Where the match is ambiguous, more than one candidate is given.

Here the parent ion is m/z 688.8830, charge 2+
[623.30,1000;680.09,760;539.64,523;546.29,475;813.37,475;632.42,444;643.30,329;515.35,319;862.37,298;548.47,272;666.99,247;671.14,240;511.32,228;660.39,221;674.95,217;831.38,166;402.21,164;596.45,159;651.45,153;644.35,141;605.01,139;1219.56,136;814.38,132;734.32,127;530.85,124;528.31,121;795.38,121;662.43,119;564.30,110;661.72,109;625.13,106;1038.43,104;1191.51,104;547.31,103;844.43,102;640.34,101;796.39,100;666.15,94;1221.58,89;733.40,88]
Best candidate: (tmt)-GLDETVSIASR
Confidence: 0.90
Mods: a TMT 6/10/11-plex tag on the N-terminus; Bond coverage: 4 of 10; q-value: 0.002; Taxon: Mus musculus; Precursor neutral mass: 1375.751 Da; Order not fixed by the main ion series: G1-D3, S7-R11
Identified fragments: 632.42 [y6], 733.40 [y7], 862.37 [y8], 515.35 [b3], 844.43 [b6], 680.09 [p-18(2+)]

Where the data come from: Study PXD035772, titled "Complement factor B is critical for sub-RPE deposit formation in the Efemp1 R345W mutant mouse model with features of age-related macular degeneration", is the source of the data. Taxon: Mus musculus. Enzymatic digestion was performed using trypsin. The spectra come from Orbitrap Fusion Lumos, and fragmentation was by CID. Fragment masses are of low resolution, good to about 0.5 m/z.